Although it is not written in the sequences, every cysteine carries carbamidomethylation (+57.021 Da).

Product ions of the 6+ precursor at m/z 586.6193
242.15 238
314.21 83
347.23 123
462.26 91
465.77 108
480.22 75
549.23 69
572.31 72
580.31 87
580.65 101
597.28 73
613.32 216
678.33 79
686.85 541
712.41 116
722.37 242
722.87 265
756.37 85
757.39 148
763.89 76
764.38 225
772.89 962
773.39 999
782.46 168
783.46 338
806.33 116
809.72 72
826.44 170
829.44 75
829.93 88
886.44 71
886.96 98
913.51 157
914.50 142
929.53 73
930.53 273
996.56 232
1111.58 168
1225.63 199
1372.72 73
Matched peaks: y4 = 480.22; y6 +YI = 756.37; y10^2 = 597.28
What it could be: {"GIDFKEDGNILGHKLEYNYN(+0.98)SHNVYIM(+15.99)ADK": 0.10, "GIDFKEDGNILGHKLEYN(+0.98)YNSHNVYIM(+15.99)ADK": 0.10, "GIDFKEDGN(+0.98)ILGHKLEYNYNSHNVYIM(+15.99)ADK": 0.05}
These differ only in where the modification sits.
Neutral mass: 3513.672 Da

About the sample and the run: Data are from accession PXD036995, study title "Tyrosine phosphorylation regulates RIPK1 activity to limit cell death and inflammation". Sample organism: Homo sapiens. The sample: strain: HEK293T; material: cells; genotype: overexpression of Flag-tagged human RIPK1; treatment: anti-Flag pull-down of Flag-RIPK1; extract: anti-Flag immunoprecipitate, in-gel tryptic digest. Protease: trypsin. Instrument: Orbitrap Fusion; fragmentation: HCD.